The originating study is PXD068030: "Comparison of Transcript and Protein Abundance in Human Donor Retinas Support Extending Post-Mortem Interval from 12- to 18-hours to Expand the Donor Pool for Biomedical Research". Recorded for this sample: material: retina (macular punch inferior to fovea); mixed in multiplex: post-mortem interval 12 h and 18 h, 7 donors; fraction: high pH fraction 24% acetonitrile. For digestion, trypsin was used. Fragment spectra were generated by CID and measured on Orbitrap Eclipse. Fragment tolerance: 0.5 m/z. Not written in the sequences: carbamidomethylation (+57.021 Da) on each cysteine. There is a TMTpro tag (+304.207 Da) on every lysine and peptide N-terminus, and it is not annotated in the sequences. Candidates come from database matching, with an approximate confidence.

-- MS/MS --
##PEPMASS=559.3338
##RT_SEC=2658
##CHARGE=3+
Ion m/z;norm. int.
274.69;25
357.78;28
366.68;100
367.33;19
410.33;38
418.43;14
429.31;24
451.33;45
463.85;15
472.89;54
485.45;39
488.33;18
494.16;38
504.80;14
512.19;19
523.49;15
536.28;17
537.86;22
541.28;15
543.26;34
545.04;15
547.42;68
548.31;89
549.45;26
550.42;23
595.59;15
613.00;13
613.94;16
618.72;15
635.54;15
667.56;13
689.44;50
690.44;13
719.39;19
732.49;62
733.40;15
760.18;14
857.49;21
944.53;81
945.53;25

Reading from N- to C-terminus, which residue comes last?
K, lysine.

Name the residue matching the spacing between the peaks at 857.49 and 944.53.
Peak-to-peak difference 87.04; matches serine (S), residue mass 87.03.

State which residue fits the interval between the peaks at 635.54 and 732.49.
Gap 96.95: proline (P), residue mass 97.05.

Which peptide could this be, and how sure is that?
LPSSPASPSPK
Estimated confidence: 0.99
Runners-up: none

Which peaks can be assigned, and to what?
274.69  y2++
366.68  y4++
410.33  y5++
418.43  b1
429.31  b6++
451.33  y1
463.85  b7-H2O++
472.89  b7++
494.16  y7++
537.86  y8++
548.31  y2
549.45  y2 M+1
635.54  y3
689.44  b4
690.44  b4 M+1
732.49  y4
733.40  y4 M+1
857.49  b6
944.53  b7
945.53  b7 M+1

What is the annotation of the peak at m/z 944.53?
The ion observed at m/z 944.53 is b7. It represents the first 7 residues (LPSSPAS), charge 1+.

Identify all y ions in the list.
y1, y2, y3, y4, y5, y7 and y8.

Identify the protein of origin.
Band 4.1-like protein 1 (EPB41L1, Q9H4G0), residues 538 to 548.